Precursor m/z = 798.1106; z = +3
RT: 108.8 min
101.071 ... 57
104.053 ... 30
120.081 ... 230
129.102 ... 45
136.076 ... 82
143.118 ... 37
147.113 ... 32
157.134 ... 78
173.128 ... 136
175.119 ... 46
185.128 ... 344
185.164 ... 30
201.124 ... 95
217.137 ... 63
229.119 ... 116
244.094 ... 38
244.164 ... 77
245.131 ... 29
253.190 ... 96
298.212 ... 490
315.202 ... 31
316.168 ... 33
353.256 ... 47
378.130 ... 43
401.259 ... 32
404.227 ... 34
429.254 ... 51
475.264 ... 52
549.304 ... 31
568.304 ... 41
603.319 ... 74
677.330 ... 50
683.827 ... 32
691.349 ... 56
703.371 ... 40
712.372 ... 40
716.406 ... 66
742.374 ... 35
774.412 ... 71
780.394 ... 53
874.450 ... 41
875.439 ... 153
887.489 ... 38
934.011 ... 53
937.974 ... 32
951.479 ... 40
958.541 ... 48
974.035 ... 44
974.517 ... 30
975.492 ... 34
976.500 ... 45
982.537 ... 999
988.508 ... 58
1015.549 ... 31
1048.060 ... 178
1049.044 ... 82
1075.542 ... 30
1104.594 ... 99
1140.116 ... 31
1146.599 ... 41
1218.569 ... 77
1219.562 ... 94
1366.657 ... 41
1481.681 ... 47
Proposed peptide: IAIMPGSGIRPANVGEILQATGAR
ID confidence: confident, 99%
Theoretical neutral mass: 2391.3056 Da
Intensity explained: 55%
Measured neutral mass: 2391.310 Da
Order not shown by the fragments: G6-V14, E16-I17, T21-A23
Ions assigned: Q immonium = 101.07; M immonium = 104.05; a2 = 157.13; y1 = 175.12; b2 = 185.13; int(IM-CO) = 217.14; int(IM) = 245.13; b3 = 298.21; int(AIM) = 316.17; a4 = 401.26; y4 = 404.23; b4 = 429.25; y5 = 475.26; y11-NH3²⁺ = 549.30; y6 = 603.32; y7 = 716.41; y19²⁺ = 934.01; y9 = 958.54; y20-NH3²⁺ = 974.04; y20²⁺ = 982.54; y10 = 1015.55; y21²⁺ = 1048.06; y22²⁺ = 1104.59; y23²⁺ = 1140.12

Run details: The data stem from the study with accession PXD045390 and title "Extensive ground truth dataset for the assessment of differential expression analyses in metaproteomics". The proteins were cleaved with trypsin. Spectra from Orbitrap Exploris 480, fragmentation method HCD.